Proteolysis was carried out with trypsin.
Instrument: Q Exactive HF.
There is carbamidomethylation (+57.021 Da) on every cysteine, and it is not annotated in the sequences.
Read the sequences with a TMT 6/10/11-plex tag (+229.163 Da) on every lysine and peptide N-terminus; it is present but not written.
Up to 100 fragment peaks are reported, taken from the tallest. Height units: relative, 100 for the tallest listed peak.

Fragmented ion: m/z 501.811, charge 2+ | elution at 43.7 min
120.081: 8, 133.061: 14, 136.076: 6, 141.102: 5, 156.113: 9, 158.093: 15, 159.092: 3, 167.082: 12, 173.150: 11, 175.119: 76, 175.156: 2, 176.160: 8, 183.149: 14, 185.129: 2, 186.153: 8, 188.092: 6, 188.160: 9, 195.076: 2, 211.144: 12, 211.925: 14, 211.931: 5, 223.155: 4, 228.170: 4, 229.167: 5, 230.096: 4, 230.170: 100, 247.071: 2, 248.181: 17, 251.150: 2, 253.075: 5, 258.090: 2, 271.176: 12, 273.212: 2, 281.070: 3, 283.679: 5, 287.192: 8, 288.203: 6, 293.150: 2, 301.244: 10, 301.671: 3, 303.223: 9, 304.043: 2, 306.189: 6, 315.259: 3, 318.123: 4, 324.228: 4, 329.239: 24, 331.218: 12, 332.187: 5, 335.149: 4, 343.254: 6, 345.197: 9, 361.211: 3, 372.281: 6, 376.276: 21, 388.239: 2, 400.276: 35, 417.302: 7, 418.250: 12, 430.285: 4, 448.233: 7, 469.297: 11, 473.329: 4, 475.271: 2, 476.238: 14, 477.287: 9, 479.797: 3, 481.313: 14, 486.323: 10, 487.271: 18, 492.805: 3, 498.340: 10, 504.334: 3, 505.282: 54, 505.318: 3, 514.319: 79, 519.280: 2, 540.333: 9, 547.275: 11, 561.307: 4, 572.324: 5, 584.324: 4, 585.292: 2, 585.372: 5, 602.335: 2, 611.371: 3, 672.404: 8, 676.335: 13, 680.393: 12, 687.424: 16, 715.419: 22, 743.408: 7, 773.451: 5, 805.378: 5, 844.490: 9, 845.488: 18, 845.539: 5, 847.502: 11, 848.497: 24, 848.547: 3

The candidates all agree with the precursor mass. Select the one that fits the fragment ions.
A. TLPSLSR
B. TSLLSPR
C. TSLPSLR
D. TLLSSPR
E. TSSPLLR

Option E. How many b and y ions does each candidate match? 3 for A, 5 for B, 7 for C, 3 for D and 10 for E.

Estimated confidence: 0.99
Labelled peaks: y1+ (175.119); y2+ (288.203); y4+ (498.340); y5+ (585.372); y6+ (672.404); b1+ (331.218); b2+ (418.250); b3+ (505.282); b4+ (602.335); b5+ (715.419); y1-NH3+ (158.093); y2-NH3+ (271.176); y4-NH3+ (481.313); b3-H2O+ (487.271); b4-H2O+ (584.324); a1+ (303.223); a3+ (477.287); a5+ (687.424); prec-H2O++ (492.805); int. PLL (324.228); intact tag (230.170)